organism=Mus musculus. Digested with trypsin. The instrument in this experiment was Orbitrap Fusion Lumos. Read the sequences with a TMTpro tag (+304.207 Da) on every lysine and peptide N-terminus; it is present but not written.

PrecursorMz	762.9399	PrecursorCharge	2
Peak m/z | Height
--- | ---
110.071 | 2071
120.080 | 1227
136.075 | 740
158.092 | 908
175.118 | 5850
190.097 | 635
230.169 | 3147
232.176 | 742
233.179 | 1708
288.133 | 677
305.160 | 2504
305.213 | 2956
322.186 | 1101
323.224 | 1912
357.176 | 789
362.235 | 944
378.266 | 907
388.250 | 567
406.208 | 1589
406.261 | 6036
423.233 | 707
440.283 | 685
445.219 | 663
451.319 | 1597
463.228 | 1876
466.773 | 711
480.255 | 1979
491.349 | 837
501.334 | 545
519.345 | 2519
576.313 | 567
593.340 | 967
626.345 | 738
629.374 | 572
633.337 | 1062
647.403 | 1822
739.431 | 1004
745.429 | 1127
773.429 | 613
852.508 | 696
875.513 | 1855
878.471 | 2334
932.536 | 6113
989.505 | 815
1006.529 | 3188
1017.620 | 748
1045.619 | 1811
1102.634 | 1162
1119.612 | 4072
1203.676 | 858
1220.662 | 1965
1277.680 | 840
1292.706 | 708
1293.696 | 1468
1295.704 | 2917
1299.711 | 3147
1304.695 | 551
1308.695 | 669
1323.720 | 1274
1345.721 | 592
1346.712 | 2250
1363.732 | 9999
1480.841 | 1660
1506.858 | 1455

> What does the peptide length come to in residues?
11 residues.

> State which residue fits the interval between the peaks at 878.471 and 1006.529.
The residue matching the gap of 128.058 is glutamine (Q), residue mass 128.059.

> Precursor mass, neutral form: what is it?
First m/z − 1.00728, then × 2: 1523.865 Da.

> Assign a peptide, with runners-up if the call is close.
TIQDLGIGTFR (very strong)

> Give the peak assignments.
b_6 = 932.536, b_1 = 406.261, y_1 = 175.118, y_10 = 1119.612, y_9 = 1006.529, intact tag = 305.213, b_2 = 519.345, y_2-NH3 = 305.160, y_8 = 878.471, y_4 = 480.255, y_4-NH3 = 463.228, b_5 = 875.513, b_3 = 647.403, b_7 = 1045.619, y_3-NH3 = 406.208, immonium F = 120.080, b_8 = 1102.634, y_7-H2O = 745.429, y_2 = 322.186, y_6-NH3 = 633.337, y_5 = 593.340, y_1-NH3 = 158.092, a_1 = 378.266, a_2 = 491.349, y_9-NH3 = 989.505, internal IQD = 357.176, a_7 = 1017.620, y_3 = 423.233, y_5-NH3 = 576.313, b_2-H2O = 501.334